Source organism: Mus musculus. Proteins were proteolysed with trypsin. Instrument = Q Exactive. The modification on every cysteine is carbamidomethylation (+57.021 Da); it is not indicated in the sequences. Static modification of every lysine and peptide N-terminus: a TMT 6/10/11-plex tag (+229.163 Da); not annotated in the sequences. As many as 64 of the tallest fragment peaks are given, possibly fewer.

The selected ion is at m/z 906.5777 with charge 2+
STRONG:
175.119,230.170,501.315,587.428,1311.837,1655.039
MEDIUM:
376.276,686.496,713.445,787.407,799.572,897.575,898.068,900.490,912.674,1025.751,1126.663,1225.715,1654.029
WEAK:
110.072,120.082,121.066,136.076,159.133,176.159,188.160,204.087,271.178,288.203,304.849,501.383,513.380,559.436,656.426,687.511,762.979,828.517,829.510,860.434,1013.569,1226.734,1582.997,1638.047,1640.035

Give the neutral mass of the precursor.
The calculation (m/z − 1.00728) × 2 returns 1811.141 Da.

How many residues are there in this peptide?
It contains 14 residues.

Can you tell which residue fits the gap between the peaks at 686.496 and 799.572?
Peak-to-peak difference 113.076; matches leucine or isoleucine (L/I), residue mass 113.084.

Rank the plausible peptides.
KVLIIGGGDGGVLR
Chance of being right: 99%

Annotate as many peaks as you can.
175.119 is y1, 230.170 is cleaved tag, 271.178 is y2-NH3, 288.203 is y2, 501.315 is y5, 559.436 is a1, 587.428 is b1, 656.426 is b9^2+, 686.496 is b2, 713.445 is b11^2+, 762.979 is b12^2+, 787.407 is y9, 799.572 is b3, 897.575 is precursor-H2O^2+, 898.068 is precursor-NH3^2+, 900.490 is y10, 912.674 is b4, 1013.569 is y11, 1025.751 is b5, 1126.663 is y12, 1225.715 is y13, 1311.837 is b9, 1638.047 is b13

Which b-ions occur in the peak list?
b1, b2, b3, b4, b5, b9, b11, b12 and b13.

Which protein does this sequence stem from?
Spermidine synthase (Srm, Q64674), residues 96 to 109.

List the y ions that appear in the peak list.
y1, y2, y5, y9, y10, y11, y12 and y13.